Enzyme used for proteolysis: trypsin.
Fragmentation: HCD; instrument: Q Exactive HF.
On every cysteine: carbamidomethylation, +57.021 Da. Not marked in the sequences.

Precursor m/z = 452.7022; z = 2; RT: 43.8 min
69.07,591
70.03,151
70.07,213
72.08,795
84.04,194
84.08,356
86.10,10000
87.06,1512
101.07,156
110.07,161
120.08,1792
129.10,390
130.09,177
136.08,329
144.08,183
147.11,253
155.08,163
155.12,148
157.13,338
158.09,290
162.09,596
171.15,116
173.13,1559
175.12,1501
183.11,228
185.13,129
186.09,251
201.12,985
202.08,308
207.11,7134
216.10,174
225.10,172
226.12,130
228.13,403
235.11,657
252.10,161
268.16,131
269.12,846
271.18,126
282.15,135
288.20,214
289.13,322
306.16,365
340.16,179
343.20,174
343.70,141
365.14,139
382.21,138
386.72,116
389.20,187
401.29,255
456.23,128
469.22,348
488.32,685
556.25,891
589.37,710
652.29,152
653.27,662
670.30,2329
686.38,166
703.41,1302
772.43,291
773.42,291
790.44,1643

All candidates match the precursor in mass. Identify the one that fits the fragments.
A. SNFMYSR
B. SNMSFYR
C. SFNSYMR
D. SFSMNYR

Option C: SFNSYMR. In terms of matched b and y ions, the counts are 3 for A, 2 for B, 6 for C and 3 for D.

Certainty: confident
Labelled peaks: 207.11 is a2 | 670.30 is y5 | 120.08 is Imm-F | 87.06 is Imm-N | 175.12 is y1 | 556.25 is y4 | 653.27 is y5-NH3 | 235.11 is b2 | 306.16 is y2 | 469.22 is y3 | 136.08 is Imm-Y | 289.13 is y2-NH3 | 158.09 is y1-NH3 | 652.29 is y5-H2O